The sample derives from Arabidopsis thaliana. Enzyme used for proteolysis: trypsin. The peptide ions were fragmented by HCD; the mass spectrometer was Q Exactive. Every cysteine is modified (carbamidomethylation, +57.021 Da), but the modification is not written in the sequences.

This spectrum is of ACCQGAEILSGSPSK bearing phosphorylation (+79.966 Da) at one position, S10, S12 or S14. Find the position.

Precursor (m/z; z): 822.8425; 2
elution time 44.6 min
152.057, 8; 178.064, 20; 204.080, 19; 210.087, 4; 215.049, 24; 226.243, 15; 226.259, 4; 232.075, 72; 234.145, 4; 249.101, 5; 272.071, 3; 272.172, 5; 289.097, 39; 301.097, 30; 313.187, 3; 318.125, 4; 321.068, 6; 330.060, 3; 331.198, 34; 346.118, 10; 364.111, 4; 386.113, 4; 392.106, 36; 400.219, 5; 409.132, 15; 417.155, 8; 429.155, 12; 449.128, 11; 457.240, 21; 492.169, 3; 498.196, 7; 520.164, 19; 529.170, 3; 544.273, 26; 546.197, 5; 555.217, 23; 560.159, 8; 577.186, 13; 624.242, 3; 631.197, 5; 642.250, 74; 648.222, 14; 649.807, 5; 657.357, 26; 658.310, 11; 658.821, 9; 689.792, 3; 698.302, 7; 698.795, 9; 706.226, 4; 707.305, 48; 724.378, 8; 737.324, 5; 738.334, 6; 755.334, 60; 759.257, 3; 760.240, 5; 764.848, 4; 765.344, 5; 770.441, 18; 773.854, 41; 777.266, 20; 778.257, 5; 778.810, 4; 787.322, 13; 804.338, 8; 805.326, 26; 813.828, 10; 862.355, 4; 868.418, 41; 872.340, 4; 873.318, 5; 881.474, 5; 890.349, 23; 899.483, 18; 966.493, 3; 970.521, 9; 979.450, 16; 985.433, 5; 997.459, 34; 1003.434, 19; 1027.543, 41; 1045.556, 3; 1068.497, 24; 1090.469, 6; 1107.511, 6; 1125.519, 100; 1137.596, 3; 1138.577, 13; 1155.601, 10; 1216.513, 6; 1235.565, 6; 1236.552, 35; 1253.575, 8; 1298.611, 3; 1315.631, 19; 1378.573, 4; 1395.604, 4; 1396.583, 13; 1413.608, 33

S12 accounts for y4 at 498.196, y5 at 555.217 and b10 at 1090.469, which S10 cannot do. The modification must be on S12, not on S14, to fit y2 at 234.145 and y3 at 331.198. The modification is assigned to S12: ACCQGAEILSGS[+79.9663]PSK.

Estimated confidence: 0.99
Ion assignments:
204.080: a2
232.075: b2
234.145: y2
289.097: CQ internal
313.187: y3-H2O
321.068: CC internal
331.198: y3
346.118: CQG internal
364.111: a3
392.106: b3
400.219: y4-H3PO4
417.155: CQGA internal
449.128: CCQ internal
457.240: y5-H3PO4
492.169: a4
498.196: y4
520.164: b4
544.273: y6-H3PO4
555.217: y5
560.159: b5-NH3
577.186: b5
624.242: y6-H2O
631.197: b6-NH3
642.250: y6
648.222: b6
657.357: y7-H3PO4
698.302: y13-H2O^2+
698.795: y13-NH3^2+
707.305: y13^2+
737.324: y7-H2O
738.334: y14-H3PO4^2+
755.334: y7
759.257: b7-H2O
760.240: b7-NH3
770.441: y8-H3PO4
773.854: precursor-H3PO4^2+
777.266: b7
778.810: y14-NH3^2+
787.322: y14^2+
862.355: a8
868.418: y8
872.340: b8-H2O
873.318: b8-NH3
890.349: b8
899.483: y9-H3PO4
970.521: y10-H3PO4
979.450: y9-H2O
997.459: y9
1003.434: b9
1027.543: y11-H3PO4
1068.497: y10
1090.469: b10
1107.511: y11-H2O
1125.519: y11
1155.601: y12-H3PO4
1216.513: b12-H3PO4
1235.565: y12-H2O
1236.552: y12-NH3
1253.575: y12
1315.631: y13-H3PO4
1395.604: y13-H2O
1396.583: y13-NH3
1413.608: y13